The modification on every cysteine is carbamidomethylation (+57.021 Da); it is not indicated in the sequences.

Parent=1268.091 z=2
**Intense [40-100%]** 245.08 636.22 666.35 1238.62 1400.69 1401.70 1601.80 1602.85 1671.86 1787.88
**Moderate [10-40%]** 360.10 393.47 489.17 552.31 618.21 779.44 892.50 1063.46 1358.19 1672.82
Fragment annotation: {"y11 iso1": 1401.70, "y11": 1400.69, "y5": 666.35, "y14": 1671.86, "b5": 636.22, "internal DDE": 360.10, "b4-H2O": 489.17, "b5-H2O": 618.21, "y4": 552.31, "y7": 892.50, "y6": 779.44}
Putative peptide: EFDDELDASIYSEELLNEYLK 0.90
Chemical formula: C113H167N23O43
Theoretical neutral mass: 2534.1588 Da
Bond coverage: 7 of 20
Observed mass: 2534.167 Da
Order taken from the database: E1-E5, L6-D7, A8-I10, Y11-E14, E18-K21

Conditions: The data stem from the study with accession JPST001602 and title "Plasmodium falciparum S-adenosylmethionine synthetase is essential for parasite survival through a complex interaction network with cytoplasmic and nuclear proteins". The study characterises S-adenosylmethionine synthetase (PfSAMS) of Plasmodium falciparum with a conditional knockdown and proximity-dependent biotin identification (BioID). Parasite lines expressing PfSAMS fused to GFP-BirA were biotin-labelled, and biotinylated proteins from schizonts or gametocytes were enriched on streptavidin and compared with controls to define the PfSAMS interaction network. The sample: organism: Plasmodium falciparum; strain: NF54; extract: streptavidin pull-down of biotinylated proteins; method: nanoLC-MS/MS Orbitrap Exploris 480 DDA positive mode. Cleavage enzyme: trypsin. Peptide fragmentation: HCD.